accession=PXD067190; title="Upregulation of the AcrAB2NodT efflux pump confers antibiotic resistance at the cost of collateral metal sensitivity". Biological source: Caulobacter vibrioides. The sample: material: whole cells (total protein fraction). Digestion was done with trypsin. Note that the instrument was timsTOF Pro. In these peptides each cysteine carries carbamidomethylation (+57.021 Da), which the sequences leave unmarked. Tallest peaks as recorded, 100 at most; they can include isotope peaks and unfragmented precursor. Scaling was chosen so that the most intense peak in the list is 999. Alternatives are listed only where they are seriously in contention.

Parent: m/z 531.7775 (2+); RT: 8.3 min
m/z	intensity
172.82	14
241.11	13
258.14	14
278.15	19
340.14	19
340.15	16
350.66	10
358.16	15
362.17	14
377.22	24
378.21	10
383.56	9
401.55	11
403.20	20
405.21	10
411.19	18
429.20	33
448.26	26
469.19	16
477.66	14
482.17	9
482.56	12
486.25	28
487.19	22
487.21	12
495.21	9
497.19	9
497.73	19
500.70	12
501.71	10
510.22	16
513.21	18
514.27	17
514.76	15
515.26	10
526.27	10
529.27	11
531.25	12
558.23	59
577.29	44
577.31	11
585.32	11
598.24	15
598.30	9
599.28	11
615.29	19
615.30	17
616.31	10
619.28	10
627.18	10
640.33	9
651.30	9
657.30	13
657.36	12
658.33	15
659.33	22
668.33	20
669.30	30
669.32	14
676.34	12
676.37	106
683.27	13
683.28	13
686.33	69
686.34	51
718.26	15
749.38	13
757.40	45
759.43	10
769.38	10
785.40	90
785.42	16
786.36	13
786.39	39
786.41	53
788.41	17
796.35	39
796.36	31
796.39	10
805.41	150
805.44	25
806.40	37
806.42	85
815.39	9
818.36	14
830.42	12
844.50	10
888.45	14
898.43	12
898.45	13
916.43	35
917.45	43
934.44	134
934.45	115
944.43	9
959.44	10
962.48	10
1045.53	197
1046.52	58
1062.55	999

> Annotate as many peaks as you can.
241.11	b2-NH3
258.14	b2
278.15	y2
340.15	internal EEV-H2O
358.16	internal EEV
377.22	y3
448.26	y4
486.25	b4
577.31	y5
615.30	b5
616.31	b5 iso1
658.33	a6
668.33	b6-H2O
669.30	b6-NH3
676.37	y6
686.33	b6
757.40	a7
785.40	b7
805.41	y7
806.42	y7 iso1
888.45	a8
898.43	b8-H2O
916.43	b8
934.45	y8
1062.55	p

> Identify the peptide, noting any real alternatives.
KEEVEAVMK - 0.99

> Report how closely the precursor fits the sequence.
The mass error is -2.1 ppm, as the calculated m/z is 531.7786.

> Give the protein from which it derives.
Sugar kinase (CA606_03675, A0A290MI83), residues 352 to 360.

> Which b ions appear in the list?
b2, b4, b5, b6, b7 and b8.

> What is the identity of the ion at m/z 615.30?
What appears at m/z 615.30 is b5, namely the first 5 residues (KEEVE), charge 1+.